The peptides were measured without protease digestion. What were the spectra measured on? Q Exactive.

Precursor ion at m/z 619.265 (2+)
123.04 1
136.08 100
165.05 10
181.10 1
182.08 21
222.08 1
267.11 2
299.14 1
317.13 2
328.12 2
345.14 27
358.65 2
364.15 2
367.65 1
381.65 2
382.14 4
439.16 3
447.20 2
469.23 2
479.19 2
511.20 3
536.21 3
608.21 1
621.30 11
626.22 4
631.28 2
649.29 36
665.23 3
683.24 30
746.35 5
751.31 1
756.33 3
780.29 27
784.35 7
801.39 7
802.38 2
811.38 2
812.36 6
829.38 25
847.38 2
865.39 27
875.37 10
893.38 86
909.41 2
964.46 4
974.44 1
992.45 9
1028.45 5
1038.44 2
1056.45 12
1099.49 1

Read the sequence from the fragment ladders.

Taking the precursor at m/z 619.265 with its charge of 2+, we get a neutral mass of 1236.515 Da.

Stepping through the b ions from the N-terminus, beginning from a proton (1.007):
b(n) 511.20: +510.19 = residues not identified by this step
b(n) 626.22: +115.02 = D
b(n) 683.24: +57.02 = G
b(n) 780.29: +97.05 = P
b(n) 893.38: +113.09 = L/I
b(n) 1056.45: +163.07 = Y
Remaining mass between the last b ion and MH+ - H2O: 163.06 = Y

Putting the steps together: <gap 510.19>DGPLYY. This is not a full sequence. L stands for leucine or isoleucine, which have the same mass.

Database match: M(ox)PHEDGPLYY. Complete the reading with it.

Gap 510.19 -> M(ox)PHE (510.190)
Whole peptide: calculated 1236.512 Da, measured 1236.515.

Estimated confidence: 0.99
Annotation: 182.08 y1 | 345.14 y2 | 511.20 b4 | 626.22 b5 | 683.24 b6 | 780.29 b7 | 893.38 b8 | 447.20 b8++ | 1056.45 b9 | 181.10 b2-CH4SO | 364.15 b3-H2O | 608.21 b5-H2O | 665.23 b6-H2O | 381.65 b7-H2O++ | 829.38 b8-CH4SO | 875.37 b8-H2O | 992.45 b9-CH4SO | 1038.44 b9-H2O | 865.39 a8 | 1028.45 a9 | 267.11 internal HE | 382.14 internal HED | 439.16 internal HEDG | 479.19 internal PHED | 536.21 internal PHEDG | 136.08 imm. Y